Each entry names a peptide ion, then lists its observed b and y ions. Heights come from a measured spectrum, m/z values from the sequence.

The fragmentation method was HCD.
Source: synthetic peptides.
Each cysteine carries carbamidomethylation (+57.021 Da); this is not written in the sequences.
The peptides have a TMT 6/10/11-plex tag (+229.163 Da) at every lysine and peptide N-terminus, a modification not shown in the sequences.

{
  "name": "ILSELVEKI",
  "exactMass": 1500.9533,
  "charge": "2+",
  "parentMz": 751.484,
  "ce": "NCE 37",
  "msms": {"343.254": [999, "b1"], "456.338": [490, "b2"], "489.360": [420, "y2"], "543.370": [190, "b3"], "618.402": [360, "y3"], "672.413": [509, "b4"], "685.937": [270, "b8 2+"], "717.471": [290, "y4"], "785.497": [410, "b5"], "830.555": [220, "y5"], "884.565": [280, "b6"], "959.597": [100, "y6"], "1013.608": [190, "b7"], "1046.630": [310, "y7"], "1159.714": [370, "y8"]}
}

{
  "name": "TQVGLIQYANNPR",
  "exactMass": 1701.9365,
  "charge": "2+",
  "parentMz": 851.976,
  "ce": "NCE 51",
  "msms": {"175.119": [440, "y1"], "272.172": [340, "y2"], "331.218": [689, "b1"], "386.215": [70, "y3"], "459.276": [799, "b2"], "500.258": [40, "y4"], "558.345": [310, "b3"], "571.295": [40, "y5"], "615.366": [999, "b4"], "728.450": [490, "b5"], "734.358": [20, "y6"], "841.534": [90, "b6"], "969.593": [40, "b7"]}
}

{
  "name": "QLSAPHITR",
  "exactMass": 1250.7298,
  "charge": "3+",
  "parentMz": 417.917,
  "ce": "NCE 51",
  "msms": {"175.119": [370, "y1"], "263.658": [50, "y4 2+"], "276.167": [130, "y2"], "358.229": [999, "b1"], "389.251": [160, "y3"], "471.313": [260, "b2"], "526.310": [80, "y4"], "558.345": [170, "b3"], "623.362": [10, "y5"], "629.382": [20, "b4"]}
}

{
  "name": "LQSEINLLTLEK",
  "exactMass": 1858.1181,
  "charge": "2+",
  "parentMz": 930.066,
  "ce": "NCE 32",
  "msms": {"343.254": [819, "b1"], "376.276": [999, "y1"], "471.313": [659, "b2"], "505.318": [589, "y2"], "558.345": [240, "b3"], "618.402": [480, "y3"], "687.387": [819, "b4"], "719.450": [819, "y4"], "800.472": [579, "b5"], "832.534": [529, "y5"], "914.514": [569, "b6"], "945.618": [270, "y6"], "1027.599": [609, "b7"], "1059.661": [539, "y7"], "1140.683": [559, "b8"], "1172.745": [350, "y8"], "1241.730": [270, "b9"], "1301.788": [140, "y9"], "1354.814": [120, "b10"], "1388.820": [340, "y10"], "1483.857": [300, "b11"], "1516.878": [320, "y11"]}
}

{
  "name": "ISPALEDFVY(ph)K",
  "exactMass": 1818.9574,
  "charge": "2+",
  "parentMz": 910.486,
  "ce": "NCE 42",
  "msms": {"343.254": [999, "b1"], "376.276": [559, "y1"], "430.286": [759, "b2"], "527.339": [30, "b3"], "598.376": [340, "b4"], "619.305": [440, "y2"], "711.460": [150, "b5"], "718.374": [180, "y3"], "840.503": [100, "b6"], "865.442": [280, "y4"], "955.530": [340, "b7"], "980.469": [100, "y5"], "1102.598": [90, "b8"], "1109.512": [40, "y6"], "1201.667": [40, "b9"], "1222.596": [50, "y7"], "1293.633": [30, "y8"], "1390.686": [50, "y9"], "1477.718": [30, "y10"]}
}